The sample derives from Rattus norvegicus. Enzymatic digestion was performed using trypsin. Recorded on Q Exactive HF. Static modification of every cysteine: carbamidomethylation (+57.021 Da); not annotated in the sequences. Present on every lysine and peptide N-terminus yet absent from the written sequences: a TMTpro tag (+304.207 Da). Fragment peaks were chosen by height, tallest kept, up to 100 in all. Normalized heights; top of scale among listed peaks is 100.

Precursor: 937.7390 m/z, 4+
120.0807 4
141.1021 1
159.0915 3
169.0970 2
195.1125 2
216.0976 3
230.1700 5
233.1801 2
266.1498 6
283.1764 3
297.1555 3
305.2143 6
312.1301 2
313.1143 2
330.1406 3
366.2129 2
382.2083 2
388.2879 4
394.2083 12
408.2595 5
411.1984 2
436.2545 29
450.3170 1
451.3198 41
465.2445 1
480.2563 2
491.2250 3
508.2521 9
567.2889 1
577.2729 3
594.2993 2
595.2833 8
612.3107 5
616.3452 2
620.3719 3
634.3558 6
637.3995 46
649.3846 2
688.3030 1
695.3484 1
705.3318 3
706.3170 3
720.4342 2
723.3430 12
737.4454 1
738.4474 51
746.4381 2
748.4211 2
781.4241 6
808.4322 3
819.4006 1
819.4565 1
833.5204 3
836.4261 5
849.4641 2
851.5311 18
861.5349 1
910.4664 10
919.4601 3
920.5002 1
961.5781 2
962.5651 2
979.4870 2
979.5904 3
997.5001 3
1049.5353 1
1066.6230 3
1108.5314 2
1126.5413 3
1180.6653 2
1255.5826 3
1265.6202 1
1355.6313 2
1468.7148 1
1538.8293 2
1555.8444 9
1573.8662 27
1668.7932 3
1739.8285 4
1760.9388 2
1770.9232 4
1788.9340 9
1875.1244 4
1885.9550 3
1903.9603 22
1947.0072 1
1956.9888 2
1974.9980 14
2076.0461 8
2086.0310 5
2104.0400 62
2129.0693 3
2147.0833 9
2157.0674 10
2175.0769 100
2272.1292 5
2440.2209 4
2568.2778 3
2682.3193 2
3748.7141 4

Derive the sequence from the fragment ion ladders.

A precursor at m/z 937.7390 with charge 4+ means a neutral mass of 3746.927 Da.

y ions in order from the C-terminus, measured from water plus a proton (19.018):
y1 451.3198: +432.3020 = K(+304.21)
y2 637.3995: +186.0797 = W
y3 738.4474: +101.0479 = T
y4 851.5311: +113.0837 = L/I
y5 979.5904: +128.0593 = Q
y6 1066.6230: +87.0326 = S
y7 1180.6653: +114.0423 = N
y(n) 1573.8662: +393.2009 = a gap of unknown composition
MH+ exceeds the last y ion by 2174.07, corresponding to a gap of unknown composition

b fragments, read from the N-terminus, starting with one proton (1.007):
b1 436.2545: +435.2472 = M with the terminal +304.21
b3 634.3558: +198.1013 = a gap, perhaps P + T
b4 781.4241: +147.0683 = F
b5 910.4664: +129.0423 = E
b6 997.5001: +87.0337 = S
b7 1126.5413: +129.0412 = E
b8 1255.5826: +129.0413 = E
b10 1788.9340: +533.3514 = a gap, perhaps K(+304.21) + T
b11 1903.9603: +115.0263 = D
b12 1974.9980: +71.0377 = A
b13 2104.0400: +129.0420 = E
b14 2175.0769: +71.0369 = A
b15 2272.1292: +97.0523 = P
b17 2440.2209: +168.0917 = a gap, perhaps A + P
b18 2568.2778: +128.0569 = Q
b19 2682.3193: +114.0415 = N

So far the sequence reads M{198.1013}FESEE{533.3514}DAEAP{168.0917}QNSQLTWK, with masses in place of the unread parts. Leu and Ile weigh the same, so both are written L.

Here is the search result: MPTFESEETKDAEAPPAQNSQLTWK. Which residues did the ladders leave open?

198.1013 = PT (calculated 198.100)
533.3514 = TK(tmtpro) (calculated 533.350)
168.0917 = PA (calculated 168.090)
Peptide mass: 3746.928 Da (calculated).

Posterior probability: 99%
Annotation: 2175.08 is b14, 2104.04 is b13, 738.45 is y3, 637.40 is y2, 451.32 is y1, 436.25 is b1, 1573.87 is y11, 1903.96 is b11, 851.53 is y4, 1975.00 is b12, 394.21 is int(PPAQ), 910.47 is b5, 2157.07 is b14-H2O, 1788.93 is b10, 2147.08 is a14, 1555.84 is y11-H2O, 508.25 is int(PPAQN), 595.28 is int(PPAQNS), 2076.05 is a13, 781.42 is b4, 634.36 is b3, 305.21 is whole tag, 266.15 is int(APP), 2272.13 is b15, 2086.03 is b13-H2O, 408.26 is a1, 2440.22 is b17, 1770.92 is b10-H2O, 120.08 is F immonium, 979.59 is y5, 1066.62 is y6, 1126.54 is b7, 1255.58 is b8, 833.52 is y4-H2O, 620.37 is y2-NH3, 216.10 is int(SQ), 330.14 is int(QNS), 159.09 is W immonium, 2568.28 is b18, 997.50 is b6, 1885.96 is b11-H2O, 297.16 is int(PAQ), 1956.99 is b12-H2O, 616.35 is b3-H2O, 1108.53 is b7-H2O, 1180.67 is y7, 720.43 is y3-H2O, 961.58 is y5-H2O, 962.57 is y5-NH3, 649.38 is int(TKD), 748.42 is int(KDAE), 411.20 is int(PAQN), 312.13 is int(QNS-H2O), 979.49 is b6-H2O, 2682.32 is b19, 1760.94 is a10, 169.10 is int(AP), 195.11 is int(PP), 1947.01 is a12, 141.10 is int(AP-CO)